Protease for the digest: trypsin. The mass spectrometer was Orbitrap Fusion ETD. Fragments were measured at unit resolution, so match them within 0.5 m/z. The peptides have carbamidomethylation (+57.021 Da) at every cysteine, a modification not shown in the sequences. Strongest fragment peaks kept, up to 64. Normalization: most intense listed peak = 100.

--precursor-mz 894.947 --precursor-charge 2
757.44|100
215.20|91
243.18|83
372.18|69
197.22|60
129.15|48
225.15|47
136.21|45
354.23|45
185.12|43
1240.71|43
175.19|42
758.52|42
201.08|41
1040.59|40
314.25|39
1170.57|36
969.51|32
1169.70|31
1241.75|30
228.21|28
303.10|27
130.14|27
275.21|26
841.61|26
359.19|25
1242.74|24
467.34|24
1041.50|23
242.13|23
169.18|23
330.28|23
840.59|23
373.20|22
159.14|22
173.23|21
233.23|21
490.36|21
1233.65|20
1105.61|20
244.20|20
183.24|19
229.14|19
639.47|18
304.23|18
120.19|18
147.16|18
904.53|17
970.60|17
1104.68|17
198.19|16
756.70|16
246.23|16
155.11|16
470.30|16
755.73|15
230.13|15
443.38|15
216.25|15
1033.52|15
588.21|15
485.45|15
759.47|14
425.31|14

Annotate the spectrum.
{"y7": 757.44, "a2": 215.20, "b2": 243.18, "b3": 372.18, "b2-H2O": 225.15, "b3-H2O": 354.23, "y1": 175.19, "y7 M+1": 758.52, "y3": 359.19, "b4-H2O": 467.34, "b3 M+1": 373.20, "y4": 490.36, "y11": 1233.65, "y8": 904.53, "y10": 1104.68, "y9": 1033.52, "b4": 485.45}

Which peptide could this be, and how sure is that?
EIELAEAEM[Oxidation]PGLMALR (99%)

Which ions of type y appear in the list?
y1, y3, y4, y7, y8, y9, y10 and y11.